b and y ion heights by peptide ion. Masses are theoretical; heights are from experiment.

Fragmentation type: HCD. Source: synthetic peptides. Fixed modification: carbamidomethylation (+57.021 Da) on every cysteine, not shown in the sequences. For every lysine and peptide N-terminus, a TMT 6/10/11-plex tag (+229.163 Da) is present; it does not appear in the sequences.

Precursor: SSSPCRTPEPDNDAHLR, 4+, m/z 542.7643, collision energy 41
175.119/41 y1
213.135/32 y3++
248.653/14 y4++
288.203/41 y2
306.167/4 y5++
317.202/9 b1
363.188/2 y6++
404.234/22 b2
425.262/46 y3
452.729/30 b6++
469.228/5 y8++
491.266/44 b3
496.299/51 y4
503.253/37 b7++
551.779/2 b8++
611.326/21 y5
616.301/100 b9++
664.827/2 b10++
722.340/41 b11++
725.369/23 y6
748.350/7 b5
779.362/7 b12++
836.875/18 b13++
839.392/1 y14++
840.396/17 y7
872.394/2 b14++
904.451/2 b6
937.449/12 y8
1163.544/1 y10
1231.594/1 b9

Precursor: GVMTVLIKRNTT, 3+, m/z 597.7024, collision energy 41
120.066/3 y1
287.192/22 b1
386.260/50 b2
481.303/3 y6++
491.257/9 y4
517.301/44 b3
587.379/4 y8++
618.348/100 b4
637.903/8 y9++
650.925/19 b8++
717.417/82 b5
752.958/7 y11++
785.997/9 b10++
830.501/49 b6
848.515/12 y5
943.585/16 b7
961.599/16 y6
1074.683/17 y7
1173.752/10 y8
1274.799/12 y9

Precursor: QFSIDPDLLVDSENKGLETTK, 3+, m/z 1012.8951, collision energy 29
358.229/21 b1
376.276/13 y1
439.263/1 y6++
477.323/6 y2
505.297/12 b2
578.371/9 y3
592.329/12 b3
617.892/6 y7++
674.914/13 y8++
705.413/13 b4
707.414/8 y4
739.435/2 y9++
782.951/57 y10++
820.440/94 b5
840.464/8 y11++
877.519/14 y6
889.999/6 y12++
946.541/7 y13++
1003.083/23 y14++
1032.520/20 b7
1060.596/1 y15++
1080.583/11 b15++
1109.123/100 y16++
1145.604/7 b8
1165.636/5 b17++
1166.636/16 y17++
1223.178/4 y18++
1230.157/6 b18++
1234.777/2 y7
1258.688/5 b9
1266.694/10 y19++
1280.681/2 b19++
1331.205/3 b20++
1340.228/14 y20++
1348.820/3 y8
1357.756/4 b10
1472.783/14 b11
1564.895/5 y10
1679.922/5 y11
1688.858/2 b13
1778.990/2 y12

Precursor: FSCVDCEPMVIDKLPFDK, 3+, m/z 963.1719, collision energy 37
376.276/73 y1
377.239/25 b1
464.271/12 b2
491.303/11 y2
603.387/65 y6++
624.301/21 b3
638.371/7 y3
660.900/7 y7++
717.442/10 y8++
723.370/15 b4
735.424/100 y4
766.976/5 y9++
838.397/43 b5
848.508/19 y5
881.023/19 y11++
945.544/5 y12++
998.427/11 b6
1020.504/23 b13++
1025.559/7 y13++
1077.046/14 b14++
1083.073/2 y14++
1127.470/31 b7
1205.766/5 y6
1224.523/2 b8
1256.620/9 b17++
1320.793/5 y7
1355.563/5 b9
1433.877/4 y8
1454.632/4 b10
1682.743/4 b12

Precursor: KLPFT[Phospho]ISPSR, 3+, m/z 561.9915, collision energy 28
175.119/30 y1
294.218/19 b1++
350.760/97 b2++
359.204/42 y3
399.286/5 b3++
446.236/32 y4
472.820/35 b4++
492.731/9 y8++
549.273/3 y9++
559.320/100 y5
563.327/6 b5++
587.428/4 b1
663.385/11 b7++
700.512/4 b2
755.428/11 b9++
984.455/9 y8

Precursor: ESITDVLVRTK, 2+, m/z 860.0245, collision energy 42
359.213/91 b1
376.276/35 y1
423.292/2 y5++
446.245/81 b2
472.826/16 y6++
477.323/42 y2
530.340/2 y7++
559.329/26 b3
580.864/1 y8++
621.866/6 b9++
633.424/11 y3
660.377/10 b4
680.922/3 y10++
732.493/8 y4
775.404/100 b5
845.577/9 y5
874.472/28 b6
944.645/60 y6
987.556/18 b7
1059.672/10 y7
1086.624/9 b8
1160.720/16 y8
1273.804/4 y9
1343.773/5 b10
1360.836/14 y10